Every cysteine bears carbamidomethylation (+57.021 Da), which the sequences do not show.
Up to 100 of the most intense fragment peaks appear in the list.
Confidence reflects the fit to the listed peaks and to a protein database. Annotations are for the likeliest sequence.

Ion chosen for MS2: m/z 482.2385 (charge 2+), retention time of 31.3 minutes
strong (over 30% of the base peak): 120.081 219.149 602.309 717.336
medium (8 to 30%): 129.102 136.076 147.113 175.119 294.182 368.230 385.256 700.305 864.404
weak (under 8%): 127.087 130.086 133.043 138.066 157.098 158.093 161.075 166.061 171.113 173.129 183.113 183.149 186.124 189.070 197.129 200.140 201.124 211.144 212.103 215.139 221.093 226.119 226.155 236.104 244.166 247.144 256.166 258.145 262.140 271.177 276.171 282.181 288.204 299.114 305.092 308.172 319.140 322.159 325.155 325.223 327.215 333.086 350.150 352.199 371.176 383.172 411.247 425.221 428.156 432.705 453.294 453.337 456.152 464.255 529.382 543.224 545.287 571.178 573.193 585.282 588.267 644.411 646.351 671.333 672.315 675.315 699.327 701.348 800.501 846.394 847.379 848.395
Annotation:
175.12 → y1
288.20 → y2
385.26 → y3
545.29 → y4
602.31 → y5
717.34 → y6
864.40 → y7
432.71 → y7^2+
247.14 → b2
158.09 → y1-NH3
271.18 → y2-NH3
368.23 → y3-NH3
585.28 → y5-NH3
700.31 → y6-NH3
847.38 → y7-NH3
219.15 → a2
183.15 → internal PL-CO
211.14 → internal PL
333.09 → internal N(deam)GC
371.18 → internal CPL
120.08 → imm. F
133.04 → imm. C(cam)
Match: VFN(deam)GCPLR
Confidence in the match: 0.99
Other contenders: none close
Modifications: deamidation on N3; Calculated monoisotopic mass: 962.4644 Da; Intensity explained: 64%; Backbone bonds with an ion: 7 of 7; Protein match: Mitogen-activated protein kinase kinase kinase kinase 2 (MAP4K2, Q12851); Location: 477-484; Species: Homo sapiens

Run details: Sample source (organism): Homo sapiens. Recorded for this sample: clinical group: histologically normal; time: adult; material: CD4+ T cells; extract: basic reversed-phase peptide fractionation; method: basic reversed-phase fractionation, LTQ Orbitrap Elite; fraction: 10. The digest was prepared with trypsin. Fragment ions were generated by HCD.